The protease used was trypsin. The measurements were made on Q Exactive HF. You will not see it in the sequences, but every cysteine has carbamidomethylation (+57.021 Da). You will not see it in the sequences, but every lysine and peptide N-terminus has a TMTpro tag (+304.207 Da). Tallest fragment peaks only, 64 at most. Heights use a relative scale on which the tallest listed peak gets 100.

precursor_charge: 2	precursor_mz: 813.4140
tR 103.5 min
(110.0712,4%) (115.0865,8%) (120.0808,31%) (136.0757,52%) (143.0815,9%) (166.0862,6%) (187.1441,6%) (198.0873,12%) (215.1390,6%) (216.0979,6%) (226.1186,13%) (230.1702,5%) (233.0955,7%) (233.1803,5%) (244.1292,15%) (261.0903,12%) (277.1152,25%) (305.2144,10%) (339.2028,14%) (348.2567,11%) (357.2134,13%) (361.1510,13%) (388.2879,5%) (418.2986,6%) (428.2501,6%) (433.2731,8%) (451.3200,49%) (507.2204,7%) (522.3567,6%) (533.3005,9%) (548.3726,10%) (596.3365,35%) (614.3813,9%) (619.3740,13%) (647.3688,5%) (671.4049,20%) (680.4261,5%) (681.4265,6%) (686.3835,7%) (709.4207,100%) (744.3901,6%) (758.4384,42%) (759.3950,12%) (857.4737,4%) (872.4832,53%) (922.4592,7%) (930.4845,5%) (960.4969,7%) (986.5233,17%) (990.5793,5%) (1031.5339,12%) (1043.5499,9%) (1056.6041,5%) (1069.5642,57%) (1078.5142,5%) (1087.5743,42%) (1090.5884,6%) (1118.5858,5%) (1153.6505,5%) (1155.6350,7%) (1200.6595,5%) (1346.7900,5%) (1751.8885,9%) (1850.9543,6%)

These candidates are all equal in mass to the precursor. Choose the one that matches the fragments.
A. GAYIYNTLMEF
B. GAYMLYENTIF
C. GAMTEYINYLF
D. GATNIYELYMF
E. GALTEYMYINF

It is A, GAYIYNTLMEF. Matched b and y ions per candidate: 8 for A, 3 for B, 2 for C, 2 for D and 2 for E.

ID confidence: very strong
Fragment assignments:
120.0808 → imm F
136.0757 → imm Y
166.0862 → y1
187.1441 → internal TL-CO
198.0873 → internal NT-H2O
215.1390 → internal TL
216.0979 → internal NT
233.0955 → internal ME-CO
261.0903 → internal ME
277.1152 → y2-H2O
305.2144 → whole tag
433.2731 → b2
596.3365 → b3
681.4265 → a4
709.4207 → b4
872.4832 → b5
986.5233 → b6
1069.5642 → b7-H2O
1087.5743 → b7
1200.6595 → b8